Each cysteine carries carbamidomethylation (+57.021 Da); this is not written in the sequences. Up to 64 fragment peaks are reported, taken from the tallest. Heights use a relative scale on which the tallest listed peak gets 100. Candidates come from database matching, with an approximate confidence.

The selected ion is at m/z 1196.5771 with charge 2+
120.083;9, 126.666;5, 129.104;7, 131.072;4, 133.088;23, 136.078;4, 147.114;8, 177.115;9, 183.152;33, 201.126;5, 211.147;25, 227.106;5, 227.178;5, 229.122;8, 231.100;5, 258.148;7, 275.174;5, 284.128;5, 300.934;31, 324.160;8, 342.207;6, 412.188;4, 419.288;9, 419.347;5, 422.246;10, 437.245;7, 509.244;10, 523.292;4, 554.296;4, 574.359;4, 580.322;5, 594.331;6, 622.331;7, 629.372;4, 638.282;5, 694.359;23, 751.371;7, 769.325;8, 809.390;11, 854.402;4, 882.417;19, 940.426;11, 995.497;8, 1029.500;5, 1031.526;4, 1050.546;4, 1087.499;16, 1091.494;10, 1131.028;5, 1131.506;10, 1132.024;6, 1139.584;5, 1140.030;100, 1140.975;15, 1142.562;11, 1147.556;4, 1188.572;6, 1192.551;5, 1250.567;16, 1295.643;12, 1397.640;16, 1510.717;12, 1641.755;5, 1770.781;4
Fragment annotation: 147.114 = y1 +K, 275.174 = y2 +Q, 422.246 = y3 +F, 523.292 = y4 +T, 580.322 = y5 +G, 694.359 = y6 +N, 809.390 = y7 +D, 940.426 = y8 +M, 1087.499 = y9 +F, 1250.567 = y10 +Y, 1397.640 = y11 +F, 1510.717 = y12 +L, 1641.755 = y13 +M, 1770.781 = y14 +E, 1091.494 = y18++, 1140.030 = y19++ +P, 211.147 = b2 +LP, 437.245 = b4 +PE, 622.331 = b6 +GQ, 751.371 = b7 +E, 882.417 = b8 +M, 995.497 = b9 +L, 1142.562 = b10 +F, 129.104 = y1-H2O, 258.148 = y2-NH3, 1131.028 = y19-H2O++, 1131.506 = y19-NH3++, 183.152 = a2, 594.331 = a6, 227.106 = internal-PE, 284.128 = internal-PEG, 324.160 = internal-PPE, 412.188 = internal-PEGQ, 509.244 = internal-PPEGQ, 638.282 = internal-PPEGQE, 120.083 = imm F, 136.078 = imm Y
Ranked matches:
- LPPEGQEMLFYFMDNGTFQK, probability 0.90
Modified residues: none | Chemical formula: C110H158N24O32S2 | Precursor error: +20.1 ppm | Bonds covered: 17 of 19 | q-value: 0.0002 | Precursor neutral mass: 2391.140 Da | Order not shown by the fragments: P3-E4, G5-Q6

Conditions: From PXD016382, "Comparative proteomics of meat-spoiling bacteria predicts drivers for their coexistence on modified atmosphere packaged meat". Recorded for this sample: material: bacterial cells; medium: meat simulation medium; time: exponential growth phase. The sample was digested using trypsin. How were the spectra acquired? On Q Exactive HF-X, using HCD.